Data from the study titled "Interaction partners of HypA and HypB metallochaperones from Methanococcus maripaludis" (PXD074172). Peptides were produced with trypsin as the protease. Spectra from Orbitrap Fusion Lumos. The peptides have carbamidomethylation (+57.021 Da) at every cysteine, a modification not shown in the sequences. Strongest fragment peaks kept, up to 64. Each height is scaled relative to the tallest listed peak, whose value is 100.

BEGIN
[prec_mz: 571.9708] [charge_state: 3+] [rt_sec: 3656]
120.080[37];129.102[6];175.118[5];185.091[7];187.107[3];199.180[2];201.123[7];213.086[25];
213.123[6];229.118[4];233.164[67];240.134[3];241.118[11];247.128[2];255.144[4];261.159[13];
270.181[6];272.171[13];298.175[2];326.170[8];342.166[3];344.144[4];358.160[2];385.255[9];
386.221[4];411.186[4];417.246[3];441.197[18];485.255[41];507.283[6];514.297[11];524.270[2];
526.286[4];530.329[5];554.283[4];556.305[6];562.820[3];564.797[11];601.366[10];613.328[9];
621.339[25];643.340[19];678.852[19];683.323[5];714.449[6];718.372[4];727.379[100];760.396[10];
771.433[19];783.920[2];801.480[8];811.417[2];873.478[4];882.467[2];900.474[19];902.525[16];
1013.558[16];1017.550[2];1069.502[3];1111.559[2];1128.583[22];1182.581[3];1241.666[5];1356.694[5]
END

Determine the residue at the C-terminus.
R (arginine).

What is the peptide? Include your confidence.
FLPDIDLEKEEIPR
Match confidence: 99%

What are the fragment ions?
imm. F 120.080, y1+ 175.118, PD-CO internal 185.091, DI-CO internal 201.123, PD internal 213.086, DI internal 229.118, a2+ 233.164, y2-NH3+ 255.144, b2+ 261.159, y2+ 272.171, LPD internal 326.170, DID internal 344.144, DLE internal 358.160, y3+ 385.255, y6++ 386.221, PDID internal 441.197, y12+++ 485.255, y8++ 507.283, y4+ 514.297, PDIDL internal 554.283, y9++ 564.797, y10++ 621.339, y5+ 643.340, y11++ 678.852, PDIDLE internal 683.323, y12-H2O++ 718.372, y12++ 727.379, y6+ 771.433, y13++ 783.920, y7-H2O+ 882.467, y7+ 900.474, y8+ 1013.558, y9-NH3+ 1111.559, y9+ 1128.583, y10+ 1241.666, y11+ 1356.694
Probable co-eluting peptide: GVLLFGPPGTGK/2 at m/z 571.83, with b3+ 270.181, b5+ 530.329, y6+ 556.305, y7+ 613.328, y8+ 760.396, y9+ 873.478